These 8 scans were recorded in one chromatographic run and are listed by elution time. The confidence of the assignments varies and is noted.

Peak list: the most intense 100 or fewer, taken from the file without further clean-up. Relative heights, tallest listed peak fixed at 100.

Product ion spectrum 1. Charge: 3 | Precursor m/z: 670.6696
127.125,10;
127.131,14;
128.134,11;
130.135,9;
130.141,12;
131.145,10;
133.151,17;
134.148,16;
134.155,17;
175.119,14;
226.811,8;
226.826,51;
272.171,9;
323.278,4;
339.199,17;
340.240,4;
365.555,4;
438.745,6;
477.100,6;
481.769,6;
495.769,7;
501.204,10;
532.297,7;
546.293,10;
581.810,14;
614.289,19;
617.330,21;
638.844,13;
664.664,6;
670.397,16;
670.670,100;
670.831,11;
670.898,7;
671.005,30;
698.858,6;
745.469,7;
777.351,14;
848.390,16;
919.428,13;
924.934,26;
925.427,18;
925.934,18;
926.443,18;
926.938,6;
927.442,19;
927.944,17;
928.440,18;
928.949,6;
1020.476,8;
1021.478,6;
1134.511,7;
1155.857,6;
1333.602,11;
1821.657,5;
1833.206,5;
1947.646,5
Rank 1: (+304.21)-RTDAQNTAAYIGN(-17.03)GDR
Confidence: likely
Other candidates: none
Peak identities: reporter ion = 127.13, reporter ion = 127.13, reporter ion = 128.13, reporter ion = 130.14, reporter ion = 130.14, reporter ion = 131.15, reporter ion = 133.15, reporter ion = 134.15, reporter ion = 134.16, y1 = 175.12, b3++ = 339.20, b5++ = 438.75, b6++ = 495.77, y5 = 501.20, b7++ = 546.29, b8++ = 581.81, y6 = 614.29, b9++ = 617.33, precursor-H2O+++ = 664.66, precursor+++ = 670.67, precursor+++ M+1 = 671.01, b10++ = 698.86, y7 = 777.35, y8 = 848.39, y9 = 919.43, y10 = 1020.48, y10 M+1 = 1021.48, y11 = 1134.51, y13 = 1333.60

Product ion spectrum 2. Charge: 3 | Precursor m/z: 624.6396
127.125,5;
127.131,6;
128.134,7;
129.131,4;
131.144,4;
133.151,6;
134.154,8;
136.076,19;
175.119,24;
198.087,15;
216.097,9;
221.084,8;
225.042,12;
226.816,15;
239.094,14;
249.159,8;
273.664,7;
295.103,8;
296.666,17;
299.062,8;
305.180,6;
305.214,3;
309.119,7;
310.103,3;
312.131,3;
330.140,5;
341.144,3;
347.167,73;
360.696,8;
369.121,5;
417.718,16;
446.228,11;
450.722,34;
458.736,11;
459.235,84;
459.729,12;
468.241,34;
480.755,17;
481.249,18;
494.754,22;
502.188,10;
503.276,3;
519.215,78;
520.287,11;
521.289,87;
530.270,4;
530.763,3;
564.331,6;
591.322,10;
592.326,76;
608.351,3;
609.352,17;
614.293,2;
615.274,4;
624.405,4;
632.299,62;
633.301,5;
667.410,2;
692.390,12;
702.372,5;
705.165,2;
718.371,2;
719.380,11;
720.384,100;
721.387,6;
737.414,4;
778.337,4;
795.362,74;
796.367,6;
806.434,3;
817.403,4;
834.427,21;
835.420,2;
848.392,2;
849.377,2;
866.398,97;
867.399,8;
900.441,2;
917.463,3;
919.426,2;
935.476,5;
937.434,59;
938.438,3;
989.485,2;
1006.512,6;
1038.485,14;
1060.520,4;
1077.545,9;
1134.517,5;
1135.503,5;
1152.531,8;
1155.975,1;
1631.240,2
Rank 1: (+304.21)-TDAQNTAAYIGN(+0.98)GDR
Confidence: confident
Other candidates: none
Peak identities: reporter ion = 127.13, reporter ion = 127.13, reporter ion = 128.13, reporter ion = 129.13, reporter ion = 131.14, reporter ion = 133.15, reporter ion = 134.15, immonium Y = 136.08, y1 = 175.12, internal NT-H2O = 198.09, internal NT = 216.10, whole tag = 305.21, y3-NH3 = 330.14, y3 = 347.17, y5-NH3 = 502.19, b2-H2O = 503.28, y5 = 519.22, b2 = 521.29, a3 = 564.33, b3 = 592.33, y6-H2O = 614.29, y6-NH3 = 615.27, y6 = 632.30, y6 M+1 = 633.30, a4 = 692.39, b4-H2O = 702.37, b4 = 720.38, b4 M+1 = 721.39, y7-NH3 = 778.34, y7 = 795.36, y7 M+1 = 796.37, a5 = 806.43, b5-NH3 = 817.40, b5 = 834.43, y8-H2O = 848.39, y8-NH3 = 849.38, y8 = 866.40, y8 M+1 = 867.40, b6-H2O = 917.46, y9-H2O = 919.43, b6 = 935.48, y9 = 937.43, y9 M+1 = 938.44, b7-NH3 = 989.49, b7 = 1006.51, y10 = 1038.49, b8-NH3 = 1060.52, b8 = 1077.55, y11-H2O = 1134.52, y11-NH3 = 1135.50, y11 = 1152.53

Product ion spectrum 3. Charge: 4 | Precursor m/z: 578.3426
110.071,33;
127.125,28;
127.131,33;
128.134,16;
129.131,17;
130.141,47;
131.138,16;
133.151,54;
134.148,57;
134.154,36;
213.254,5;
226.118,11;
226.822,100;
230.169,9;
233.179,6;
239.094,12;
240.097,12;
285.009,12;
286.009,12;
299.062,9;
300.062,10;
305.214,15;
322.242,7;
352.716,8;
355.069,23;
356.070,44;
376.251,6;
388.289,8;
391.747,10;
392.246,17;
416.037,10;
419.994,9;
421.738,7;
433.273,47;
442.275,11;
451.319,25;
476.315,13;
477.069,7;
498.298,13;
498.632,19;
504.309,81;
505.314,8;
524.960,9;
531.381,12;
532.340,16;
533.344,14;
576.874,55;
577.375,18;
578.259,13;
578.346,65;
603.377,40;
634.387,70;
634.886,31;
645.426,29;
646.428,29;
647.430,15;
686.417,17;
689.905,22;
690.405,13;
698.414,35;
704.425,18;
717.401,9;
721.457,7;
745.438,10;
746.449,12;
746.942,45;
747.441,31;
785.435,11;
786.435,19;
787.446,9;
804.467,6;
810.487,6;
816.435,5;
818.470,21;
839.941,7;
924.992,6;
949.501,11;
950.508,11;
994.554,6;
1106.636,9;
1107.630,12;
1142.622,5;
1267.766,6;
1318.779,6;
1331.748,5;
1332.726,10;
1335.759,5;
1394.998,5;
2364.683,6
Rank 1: (+304.21)-QAVTNPQN(+0.98)TLFAIK(+304.21)R
Confidence: probable
Other candidates: none
Peak identities: reporter ion = 127.13, reporter ion = 127.13, reporter ion = 128.13, reporter ion = 129.13, reporter ion = 130.14, reporter ion = 131.14, reporter ion = 133.15, reporter ion = 134.15, reporter ion = 134.15, whole tag = 305.21, b1 = 433.27, a2 = 476.32, y10+++ = 498.30, y10+++ M+1 = 498.63, b2 = 504.31, b2 M+1 = 505.31, b3 = 603.38, y8++ = 634.39, y8++ M+1 = 634.89, b4-H2O = 686.42, y9-NH3++ = 689.91, y9-NH3++ M+1 = 690.41, y9++ = 698.41, b4 = 704.43, y10++ = 746.94, y10++ M+1 = 747.44, b5 = 818.47, y8 = 1267.77

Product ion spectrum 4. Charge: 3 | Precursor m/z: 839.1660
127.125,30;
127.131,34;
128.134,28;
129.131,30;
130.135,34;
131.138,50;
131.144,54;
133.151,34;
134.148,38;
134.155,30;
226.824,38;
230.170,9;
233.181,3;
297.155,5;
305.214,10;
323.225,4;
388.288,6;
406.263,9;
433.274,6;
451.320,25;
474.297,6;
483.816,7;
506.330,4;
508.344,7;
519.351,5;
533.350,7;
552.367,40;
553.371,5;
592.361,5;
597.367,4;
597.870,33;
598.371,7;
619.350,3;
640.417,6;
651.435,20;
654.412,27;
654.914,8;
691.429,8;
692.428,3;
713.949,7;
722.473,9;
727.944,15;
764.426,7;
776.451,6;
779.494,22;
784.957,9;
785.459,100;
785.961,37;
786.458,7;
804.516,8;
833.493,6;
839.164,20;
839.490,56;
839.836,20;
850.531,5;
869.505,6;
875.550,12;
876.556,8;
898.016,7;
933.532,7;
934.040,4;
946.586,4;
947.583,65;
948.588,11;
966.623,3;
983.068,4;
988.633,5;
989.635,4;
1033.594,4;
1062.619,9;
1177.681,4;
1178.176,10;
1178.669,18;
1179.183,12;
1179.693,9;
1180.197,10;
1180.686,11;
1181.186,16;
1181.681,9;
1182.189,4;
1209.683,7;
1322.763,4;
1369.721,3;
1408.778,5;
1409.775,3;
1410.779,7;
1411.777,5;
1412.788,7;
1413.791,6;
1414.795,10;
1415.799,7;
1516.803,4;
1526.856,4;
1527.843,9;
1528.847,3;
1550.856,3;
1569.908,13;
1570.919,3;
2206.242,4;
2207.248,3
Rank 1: (+304.21)-TVSVLALPNDEMK(+304.21)GK(+304.21) as its M+1 isotope
Confidence: probable
Other candidates: none
Peak identities: reporter ion = 127.13, reporter ion = 127.13, reporter ion = 128.13, reporter ion = 129.13, reporter ion = 130.14, reporter ion = 131.14, reporter ion = 131.14, reporter ion = 133.15, reporter ion = 134.15, reporter ion = 134.16, whole tag = 305.21, b1 = 406.26, y1 = 451.32, y2 = 508.34, b3 = 592.36, b4 = 691.43, b4 M+1 = 692.43, b5 = 804.52, b6 = 875.55, b6 M+1 = 876.56, b7 = 988.63, b7 M+1 = 989.64, y7-NH3 = 1412.79, y7-NH3 M+1 = 1413.79, y7-NH3 M+2 = 1414.80, y7-NH3 M+3 = 1415.80, y8 = 1526.86

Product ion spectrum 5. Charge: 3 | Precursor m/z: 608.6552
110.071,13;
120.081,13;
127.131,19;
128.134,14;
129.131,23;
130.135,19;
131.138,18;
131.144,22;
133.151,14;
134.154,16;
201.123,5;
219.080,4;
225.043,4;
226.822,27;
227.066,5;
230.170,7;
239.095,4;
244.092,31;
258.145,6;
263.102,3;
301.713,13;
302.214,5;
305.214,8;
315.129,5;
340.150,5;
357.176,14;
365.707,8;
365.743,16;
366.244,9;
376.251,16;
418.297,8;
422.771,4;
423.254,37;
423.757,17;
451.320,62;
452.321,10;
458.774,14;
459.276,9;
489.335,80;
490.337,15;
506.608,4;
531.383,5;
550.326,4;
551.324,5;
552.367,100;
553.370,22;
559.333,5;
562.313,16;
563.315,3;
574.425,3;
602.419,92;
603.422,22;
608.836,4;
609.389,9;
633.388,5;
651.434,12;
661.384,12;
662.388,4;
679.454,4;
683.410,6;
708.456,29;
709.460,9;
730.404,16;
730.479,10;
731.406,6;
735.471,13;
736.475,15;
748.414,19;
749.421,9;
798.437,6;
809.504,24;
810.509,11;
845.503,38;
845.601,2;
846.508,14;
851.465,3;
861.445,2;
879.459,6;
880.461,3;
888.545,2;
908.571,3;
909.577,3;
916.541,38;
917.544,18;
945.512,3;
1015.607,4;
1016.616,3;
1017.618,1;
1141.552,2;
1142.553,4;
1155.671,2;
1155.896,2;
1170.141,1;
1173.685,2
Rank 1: (+304.21)-T(+27.99)QVSMFDMTK(+304.21)
Confidence: probable
Other candidates: none
Peak identities: immonium F = 120.08, reporter ion = 127.13, reporter ion = 128.13, reporter ion = 129.13, reporter ion = 130.14, reporter ion = 131.14, reporter ion = 131.14, reporter ion = 133.15, reporter ion = 134.15, whole tag = 305.21, y1 = 451.32, y1 M+1 = 452.32, y2 = 552.37, y2 M+1 = 553.37, b2 = 562.31, b2 M+1 = 563.32, a3 = 633.39, b3 = 661.38, b3 M+1 = 662.39, y3 = 683.41, b4-H2O = 730.40, b4-H2O M+1 = 731.41, b4 = 748.41, b4 M+1 = 749.42, y4 = 798.44, a5 = 851.47, b5-H2O = 861.45, b5 = 879.46, b5 M+1 = 880.46, y5 = 945.51, b7 = 1141.55

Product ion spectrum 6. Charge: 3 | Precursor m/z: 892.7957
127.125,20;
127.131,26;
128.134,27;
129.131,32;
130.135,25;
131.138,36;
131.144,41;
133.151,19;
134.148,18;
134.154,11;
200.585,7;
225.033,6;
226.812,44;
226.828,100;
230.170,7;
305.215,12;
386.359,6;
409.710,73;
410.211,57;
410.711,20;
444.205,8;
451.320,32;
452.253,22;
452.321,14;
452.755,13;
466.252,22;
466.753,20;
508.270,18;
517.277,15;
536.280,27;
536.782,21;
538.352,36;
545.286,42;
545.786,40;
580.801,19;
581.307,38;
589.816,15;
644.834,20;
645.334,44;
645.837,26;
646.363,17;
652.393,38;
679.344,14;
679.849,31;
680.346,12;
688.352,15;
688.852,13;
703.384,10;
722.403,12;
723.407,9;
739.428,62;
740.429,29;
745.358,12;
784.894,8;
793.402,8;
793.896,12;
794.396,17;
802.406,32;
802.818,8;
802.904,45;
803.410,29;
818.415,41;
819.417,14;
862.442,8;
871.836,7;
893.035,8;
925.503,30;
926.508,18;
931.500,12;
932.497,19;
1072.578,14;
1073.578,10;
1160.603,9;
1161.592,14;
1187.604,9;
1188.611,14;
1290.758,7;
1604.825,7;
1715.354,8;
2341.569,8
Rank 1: (+304.21)-FGHGDITGAQSLDFWSNSK(+304.21) as its M+1 isotope
Confidence: confident
Other candidates: none
Peak identities: reporter ion = 127.13, reporter ion = 127.13, reporter ion = 128.13, reporter ion = 129.13, reporter ion = 130.14, reporter ion = 131.14, reporter ion = 131.14, reporter ion = 133.15, reporter ion = 134.15, reporter ion = 134.15, whole tag = 305.22, b5++ = 409.71, b5++ M+1 = 410.21, b5++ M+2 = 410.71, y1 = 451.32, y1 M+1 = 452.32, b6++ = 466.25, b6++ M+1 = 466.75, b8-H2O++ = 536.28, b8-H2O++ M+1 = 536.78, y2 = 538.35, b8++ = 545.29, b8++ M+1 = 545.79, b9++ = 580.80, b9++ M+1 = 581.31, b10++ = 644.83, b10++ M+1 = 645.33, b10++ M+2 = 645.84, b3 = 646.36, y3 = 652.39, b11-H2O++ = 679.34, b11-H2O++ M+1 = 679.85, b11-H2O++ M+2 = 680.35, b11++ = 688.35, b11++ M+1 = 688.85, b4 = 703.38, y4-NH3 = 722.40, y4-NH3 M+1 = 723.41, y4 = 739.43, y4 M+1 = 740.43, b13-H2O++ = 793.40, b13++ = 802.41, b13++ M+1 = 802.90, b13++ M+2 = 803.41, b5 = 818.42, b5 M+1 = 819.42, y5 = 925.50, y5 M+1 = 926.51, b6 = 931.50, b6 M+1 = 932.50, y6 = 1072.58, y6 M+1 = 1073.58, b9 = 1160.60, y7 = 1187.60, y7 M+1 = 1188.61

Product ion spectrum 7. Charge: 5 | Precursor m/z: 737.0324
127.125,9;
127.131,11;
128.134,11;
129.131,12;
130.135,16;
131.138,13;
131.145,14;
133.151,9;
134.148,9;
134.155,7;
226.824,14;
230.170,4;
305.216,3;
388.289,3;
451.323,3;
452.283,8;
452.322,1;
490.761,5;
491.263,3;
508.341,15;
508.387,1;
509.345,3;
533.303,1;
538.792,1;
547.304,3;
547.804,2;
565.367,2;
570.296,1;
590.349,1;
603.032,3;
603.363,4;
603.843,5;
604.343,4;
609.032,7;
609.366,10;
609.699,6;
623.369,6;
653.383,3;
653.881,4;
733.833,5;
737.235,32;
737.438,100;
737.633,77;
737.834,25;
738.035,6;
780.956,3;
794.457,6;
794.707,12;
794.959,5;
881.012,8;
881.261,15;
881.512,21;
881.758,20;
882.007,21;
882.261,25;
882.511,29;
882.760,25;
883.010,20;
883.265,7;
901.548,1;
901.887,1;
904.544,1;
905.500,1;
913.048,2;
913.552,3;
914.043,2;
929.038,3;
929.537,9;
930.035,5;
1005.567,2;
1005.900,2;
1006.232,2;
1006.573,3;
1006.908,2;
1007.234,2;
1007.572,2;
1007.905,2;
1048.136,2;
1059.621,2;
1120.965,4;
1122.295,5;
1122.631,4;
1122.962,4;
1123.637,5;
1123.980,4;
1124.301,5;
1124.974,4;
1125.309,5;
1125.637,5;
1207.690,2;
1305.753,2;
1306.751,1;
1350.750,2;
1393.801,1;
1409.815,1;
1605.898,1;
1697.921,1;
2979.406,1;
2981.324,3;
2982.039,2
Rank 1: (+304.21)-RENFELLVSK(+304.21)PTVVFK(+304.21)EEN(+0.98)GK(+304.21)
Confidence: likely
Other candidates: none
Peak identities: reporter ion = 127.13, reporter ion = 127.13, reporter ion = 128.13, reporter ion = 129.13, reporter ion = 130.14, reporter ion = 131.14, reporter ion = 131.15, reporter ion = 133.15, reporter ion = 134.15, reporter ion = 134.16, whole tag = 305.22, y1 = 451.32, y1 M+1 = 452.32, b5++ = 490.76, b5++ M+1 = 491.26, y2 = 508.34, y2 M+1 = 509.35, b6-NH3++ = 538.79, b6++ = 547.30, b6++ M+1 = 547.80, b7++ = 603.84, b7++ M+1 = 604.34, b10+++ = 609.03, b10+++ M+1 = 609.37, b10+++ M+2 = 609.70, y3 = 623.37, b8++ = 653.38, b10-NH3++ = 904.54, b10++ = 913.05, b10++ M+1 = 913.55, y11++ = 929.04, b8 = 1305.75, b8 M+1 = 1306.75

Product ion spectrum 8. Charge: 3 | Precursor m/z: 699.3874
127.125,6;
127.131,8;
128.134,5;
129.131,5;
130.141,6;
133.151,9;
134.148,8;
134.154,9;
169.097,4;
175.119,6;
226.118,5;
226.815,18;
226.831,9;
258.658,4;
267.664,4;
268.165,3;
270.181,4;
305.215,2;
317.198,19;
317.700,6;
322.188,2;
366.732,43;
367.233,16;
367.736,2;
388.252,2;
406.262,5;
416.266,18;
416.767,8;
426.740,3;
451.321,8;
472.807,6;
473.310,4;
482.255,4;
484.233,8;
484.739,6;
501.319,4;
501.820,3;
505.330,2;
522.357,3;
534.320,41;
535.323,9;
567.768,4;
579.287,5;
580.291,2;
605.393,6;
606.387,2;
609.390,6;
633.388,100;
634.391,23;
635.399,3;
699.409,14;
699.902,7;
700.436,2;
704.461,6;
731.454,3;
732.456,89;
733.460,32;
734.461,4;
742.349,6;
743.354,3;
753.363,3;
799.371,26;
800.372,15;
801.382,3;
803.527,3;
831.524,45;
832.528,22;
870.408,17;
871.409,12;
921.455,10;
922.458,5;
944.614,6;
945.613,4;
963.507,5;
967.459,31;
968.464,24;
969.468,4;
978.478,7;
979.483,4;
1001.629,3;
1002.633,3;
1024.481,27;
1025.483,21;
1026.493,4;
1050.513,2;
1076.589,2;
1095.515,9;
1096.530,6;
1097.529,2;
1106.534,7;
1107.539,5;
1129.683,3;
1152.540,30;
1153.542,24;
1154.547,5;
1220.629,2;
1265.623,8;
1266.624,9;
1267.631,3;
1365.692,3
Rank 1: (+304.21)-TQVVVLGAGPAGYS(+27.99)AAFR
Confidence: probable
Other candidates: none
Peak identities: reporter ion = 127.13, reporter ion = 127.13, reporter ion = 128.13, reporter ion = 129.13, reporter ion = 130.14, reporter ion = 133.15, reporter ion = 134.15, reporter ion = 134.15, internal PA = 169.10, y1 = 175.12, internal AGP = 226.12, internal VLG = 270.18, whole tag = 305.22, y2 = 322.19, b1 = 406.26, y9++ = 484.23, y9++ M+1 = 484.74, b2 = 534.32, b2 M+1 = 535.32, y12-H2O++ = 567.77, y5 = 579.29, y5 M+1 = 580.29, a3 = 605.39, b3 = 633.39, b3 M+1 = 634.39, b3 M+2 = 635.40, a4 = 704.46, b4 = 732.46, b4 M+1 = 733.46, b4 M+2 = 734.46, y6 = 742.35, y6 M+1 = 743.35, y7 = 799.37, y7 M+1 = 800.37, y7 M+2 = 801.38, a5 = 803.53, b5 = 831.52, b5 M+1 = 832.53, y8 = 870.41, y8 M+1 = 871.41, b6 = 944.61, b6 M+1 = 945.61, y9 = 967.46, y9 M+1 = 968.46, y9 M+2 = 969.47, b7 = 1001.63, b7 M+1 = 1002.63, y10 = 1024.48, y10 M+1 = 1025.48, y10 M+2 = 1026.49, y11 = 1095.52, b9 = 1129.68, y12 = 1152.54, y12 M+1 = 1153.54, y12 M+2 = 1154.55, y13 = 1265.62, y13 M+1 = 1266.62, y13 M+2 = 1267.63

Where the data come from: enzyme=trypsin. Acquisition was done on Orbitrap Fusion Lumos.